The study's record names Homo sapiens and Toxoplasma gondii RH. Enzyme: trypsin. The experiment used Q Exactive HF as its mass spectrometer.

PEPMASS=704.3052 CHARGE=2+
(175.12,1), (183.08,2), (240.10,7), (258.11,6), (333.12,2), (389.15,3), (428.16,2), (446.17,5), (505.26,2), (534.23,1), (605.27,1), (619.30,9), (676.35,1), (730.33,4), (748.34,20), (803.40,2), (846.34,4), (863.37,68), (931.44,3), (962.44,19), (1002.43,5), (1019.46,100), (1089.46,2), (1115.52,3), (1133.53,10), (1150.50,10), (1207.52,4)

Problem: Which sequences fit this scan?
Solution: [+42.0106]-ASGMGVDENC[+57.0215]VAR (confidence 99%)

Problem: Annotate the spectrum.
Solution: 175.12 y1, 183.08 b2-H2O, 240.10 b3-H2O, 258.11 b3, 333.12 SGMG internal, 389.15 b4, 428.16 b5-H2O, 446.17 b5, 505.26 y4, 619.30 y5, 730.33 y6-H2O, 748.34 y6, 846.34 y7-NH3, 863.37 y7, 962.44 y8, 1002.43 y9-NH3, 1019.46 y9, 1150.50 y10, 1207.52 y11

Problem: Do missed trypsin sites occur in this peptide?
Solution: Missed cleavages: none.

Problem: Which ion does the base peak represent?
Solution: What appears at m/z 1019.46 is y9, namely the last 9 residues (GVDENCVAR), charge 1+.

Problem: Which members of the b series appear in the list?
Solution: b3, b4 and b5.